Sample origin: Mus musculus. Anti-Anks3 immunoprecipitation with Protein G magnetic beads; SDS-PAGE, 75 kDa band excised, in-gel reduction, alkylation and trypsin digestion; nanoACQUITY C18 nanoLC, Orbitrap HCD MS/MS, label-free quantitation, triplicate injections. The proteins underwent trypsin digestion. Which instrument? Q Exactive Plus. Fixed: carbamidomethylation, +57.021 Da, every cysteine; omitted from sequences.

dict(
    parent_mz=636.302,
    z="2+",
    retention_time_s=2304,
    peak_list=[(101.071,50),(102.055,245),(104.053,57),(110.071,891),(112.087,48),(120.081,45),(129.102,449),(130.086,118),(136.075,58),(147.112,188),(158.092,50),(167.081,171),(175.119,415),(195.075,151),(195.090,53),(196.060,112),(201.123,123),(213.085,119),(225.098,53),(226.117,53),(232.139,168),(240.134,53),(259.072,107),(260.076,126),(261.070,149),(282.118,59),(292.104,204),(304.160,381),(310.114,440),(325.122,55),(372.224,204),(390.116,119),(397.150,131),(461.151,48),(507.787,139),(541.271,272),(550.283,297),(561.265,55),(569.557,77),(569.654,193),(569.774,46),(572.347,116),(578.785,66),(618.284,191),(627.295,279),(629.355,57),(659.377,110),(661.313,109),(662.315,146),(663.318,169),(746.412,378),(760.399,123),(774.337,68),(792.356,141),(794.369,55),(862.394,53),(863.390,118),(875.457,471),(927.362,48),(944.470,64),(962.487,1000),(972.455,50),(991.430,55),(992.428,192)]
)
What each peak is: immonium E 102.055, immonium H 110.071, immonium R-NH3 112.087, y1-NH3 158.092, y1 175.119, int HS 225.098, y2 232.139, a3 282.118, b3-H2O 292.104, b3 310.114, b4 397.150, y10-H2O++ 541.271, y10++ 550.283, y11-H2O++ 569.774, y5 572.347, y11++ 578.785, prec-H2O++ 627.295, y6 659.377, y7 746.412, y8 875.457, y9-H2O 944.470, y9 962.487
Best hit: DGHSESSNLIGR (prob. 99%)
Modified residues: none | Molecular formula: C50H82N18O21 | Theoretical neutral mass: 1270.5902 Da | Intensity explained: 54% | Bond coverage: 9 of 11 | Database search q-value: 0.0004 | Protein match: Bone morphogenetic protein 1 (Bmp1, P98063) | Organism: Mus musculus | Order not fixed by the main ion series: N8-I10